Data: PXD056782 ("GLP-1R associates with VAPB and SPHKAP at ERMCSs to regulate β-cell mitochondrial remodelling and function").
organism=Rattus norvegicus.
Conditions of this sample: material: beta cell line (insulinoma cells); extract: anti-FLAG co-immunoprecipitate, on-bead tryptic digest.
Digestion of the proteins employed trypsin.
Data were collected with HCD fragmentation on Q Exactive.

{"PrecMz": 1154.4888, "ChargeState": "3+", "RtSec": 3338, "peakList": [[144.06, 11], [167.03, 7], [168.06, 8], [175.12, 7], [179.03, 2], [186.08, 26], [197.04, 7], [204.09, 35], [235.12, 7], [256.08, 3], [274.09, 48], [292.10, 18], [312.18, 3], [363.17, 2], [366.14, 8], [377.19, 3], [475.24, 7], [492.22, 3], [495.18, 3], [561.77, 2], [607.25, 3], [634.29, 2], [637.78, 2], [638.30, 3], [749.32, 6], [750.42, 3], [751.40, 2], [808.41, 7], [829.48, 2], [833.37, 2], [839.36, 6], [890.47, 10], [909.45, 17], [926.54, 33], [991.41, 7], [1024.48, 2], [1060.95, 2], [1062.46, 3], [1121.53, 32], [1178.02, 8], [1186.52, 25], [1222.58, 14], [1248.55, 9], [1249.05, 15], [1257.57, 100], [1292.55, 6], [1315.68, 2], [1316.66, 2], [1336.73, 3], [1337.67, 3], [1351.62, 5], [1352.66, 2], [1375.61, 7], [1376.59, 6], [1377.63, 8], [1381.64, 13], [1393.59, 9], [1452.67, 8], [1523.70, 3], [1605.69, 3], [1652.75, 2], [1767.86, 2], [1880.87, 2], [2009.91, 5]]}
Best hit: AAPHQEDNQATETPDTGLYYHR and O-linked sugar of composition HexNAc1Hex1NeuAc2 (+947.323 Da), position not fixed by the fragments
P(correct): 90%
Fragment assignments: {"175.12": "y1", "312.18": "y2", "475.24": "y3", "638.30": "y4", "808.41": "y6", "909.45": "y7", "1024.48": "y8", "1121.53": "y9", "1222.58": "y10", "1351.62": "y11", "1452.67": "y12", "1523.70": "y13", "2009.91": "y17", "1186.52": "y20++", "377.19": "b4", "634.29": "b6", "749.32": "b7", "991.41": "b9", "1062.46": "b10", "1292.55": "b12", "1393.59": "b13", "1605.69": "b15", "1060.95": "y18-NH3++", "1178.02": "y20-NH3++", "637.78": "b12-H2O++", "144.06": "HexNAc fragment oxonium", "168.06": "HexNAc-2H2O oxonium", "186.08": "HexNAc-H2O oxonium", "204.09": "HexNAc oxonium", "274.09": "NeuAc-H2O oxonium", "292.10": "NeuAc oxonium", "366.14": "HexHexNAc oxonium", "1257.57": "Y0++", "235.12": "int PH", "363.17": "int PHQ", "492.22": "int PHQE", "607.25": "int PHQED"}